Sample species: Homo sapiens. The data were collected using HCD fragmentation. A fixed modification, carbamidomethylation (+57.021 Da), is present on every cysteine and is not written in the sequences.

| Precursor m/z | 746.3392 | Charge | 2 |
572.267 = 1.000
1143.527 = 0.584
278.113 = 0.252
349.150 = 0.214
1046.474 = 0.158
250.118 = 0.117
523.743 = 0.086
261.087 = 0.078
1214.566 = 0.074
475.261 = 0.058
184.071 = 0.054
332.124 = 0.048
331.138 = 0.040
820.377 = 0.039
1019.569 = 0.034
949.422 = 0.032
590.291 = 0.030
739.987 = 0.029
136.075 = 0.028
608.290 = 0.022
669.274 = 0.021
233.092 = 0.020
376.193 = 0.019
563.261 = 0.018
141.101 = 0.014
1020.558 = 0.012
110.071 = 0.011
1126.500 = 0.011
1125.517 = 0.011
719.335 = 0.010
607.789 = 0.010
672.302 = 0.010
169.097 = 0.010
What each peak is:
136.075	imm Y
141.101	internal AP-CO
169.097	internal AP
250.118	a2
261.087	b2-NH3
278.113	b2
331.138	b3-H2O
332.124	b3-NH3
349.150	b3
376.193	y3
475.261	y4
523.743	y9²⁺
563.261	y10-H2O²⁺
572.267	y10²⁺
590.291	y5
607.789	y11²⁺
669.274	internal PPETED
672.302	b6
719.335	y6
820.377	y7
949.422	y8
1046.474	y9
1125.517	y10-H2O
1126.500	y10-NH3
1143.527	y10
1214.566	y11
Possible sequences:
1. NYAPPETEDVSNR 99%
Molecular formula: C62H94N18O25
Theoretical neutral mass: 1490.6638 Da
Backbone bonds with an ion: 9 of 12
Taxon: Homo sapiens
Precursor neutral mass: 1490.664 Da
Stretches of unproven order: N1-Y2, S11-R13